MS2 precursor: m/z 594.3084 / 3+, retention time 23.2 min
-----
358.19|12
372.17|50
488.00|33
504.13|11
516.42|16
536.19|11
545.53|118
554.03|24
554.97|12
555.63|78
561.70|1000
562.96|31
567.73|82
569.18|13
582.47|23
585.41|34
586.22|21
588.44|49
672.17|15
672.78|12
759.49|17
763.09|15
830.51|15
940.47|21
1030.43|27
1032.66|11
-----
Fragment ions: y8 at 940.47, b3-H3PO4++ at 372.17, b5-H2O++ at 545.53, parent-H3PO4+++ at 561.70, parent-H2O+++ at 588.44
Proposed sequence: [TMT6plex]-S[Phospho]K[TMT6plex]SHESQLGNR
Chance of being right: 0.30
Next best: [TMT6plex]-SK[TMT6plex]S[Phospho]HESQLGNR (confidence 0.25); [TMT6plex]-SK[TMT6plex]SHES[Phospho]QLGNR (confidence 0.05); something unlisted (confidence 0.40)

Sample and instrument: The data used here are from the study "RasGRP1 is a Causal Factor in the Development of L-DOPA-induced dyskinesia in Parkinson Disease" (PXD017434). Species: Mus musculus. Experimental condition: material: striatum; treatment: L-DOPA; extract: phosphopeptide enrichment (Fe-NTA). Protease: trypsin. Spectra were acquired by CID fragmentation; the instrument was Orbitrap Fusion. Expect fragment mass errors of up to 0.5 m/z.